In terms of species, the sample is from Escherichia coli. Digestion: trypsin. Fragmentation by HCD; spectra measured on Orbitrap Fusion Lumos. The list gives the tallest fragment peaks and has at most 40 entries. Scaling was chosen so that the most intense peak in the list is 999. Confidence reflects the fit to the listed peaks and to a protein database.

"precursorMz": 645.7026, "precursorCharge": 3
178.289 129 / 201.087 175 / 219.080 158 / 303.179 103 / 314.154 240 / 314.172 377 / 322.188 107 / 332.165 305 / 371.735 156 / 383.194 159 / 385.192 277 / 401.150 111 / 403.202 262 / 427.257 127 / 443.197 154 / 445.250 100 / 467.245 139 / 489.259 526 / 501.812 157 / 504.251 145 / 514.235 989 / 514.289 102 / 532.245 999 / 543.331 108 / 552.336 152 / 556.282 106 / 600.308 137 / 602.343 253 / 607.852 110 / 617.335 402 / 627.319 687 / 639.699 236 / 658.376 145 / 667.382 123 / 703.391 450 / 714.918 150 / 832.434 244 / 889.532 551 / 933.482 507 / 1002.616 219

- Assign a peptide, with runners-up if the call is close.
  LAHPIIPFITETIWQR (confidence 99%)

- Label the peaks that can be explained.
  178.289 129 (n/a) / 201.087 175 (n/a) / 219.080 158 (n/a) / 303.179 103 (y2) / 314.154 240 (n/a) / 314.172 377 (n/a) / 322.188 107 (b3) / 332.165 305 (n/a) / 371.735 156 (b7(2+)) / 383.194 159 (n/a) / 385.192 277 (n/a) / 401.150 111 (n/a) / 403.202 262 (n/a) / 427.257 127 (n/a) / 443.197 154 (n/a) / 445.250 100 (n/a) / 467.245 139 (y7(2+)) / 489.259 526 (y3) / 501.812 157 (b9(2+)) / 504.251 145 (n/a) / 514.235 989 (n/a) / 514.289 102 (n/a) / 532.245 999 (n/a) / 543.331 108 (b10-H2O(2+)) / 552.336 152 (b10(2+)) / 556.282 106 (n/a) / 600.308 137 (n/a) / 602.343 253 (y4) / 607.852 110 (b11-H2O(2+)) / 617.335 402 (n/a) / 627.319 687 (n/a) / 639.699 236 (precursor-H2O(3+)) / 658.376 145 (b12-H2O(2+)) / 667.382 123 (b12(2+)) / 703.391 450 (y5) / 714.918 150 (b13-H2O(2+)) / 832.434 244 (y6) / 889.532 551 (b8) / 933.482 507 (y7) / 1002.616 219 (b9)

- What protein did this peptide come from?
  Valine--tRNA ligase (valS, Q8XCB3), residues 749 to 764.

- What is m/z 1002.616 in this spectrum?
  It is b9 at m/z 1002.616: the first 9 residues (LAHPIIPFI), charge 1+.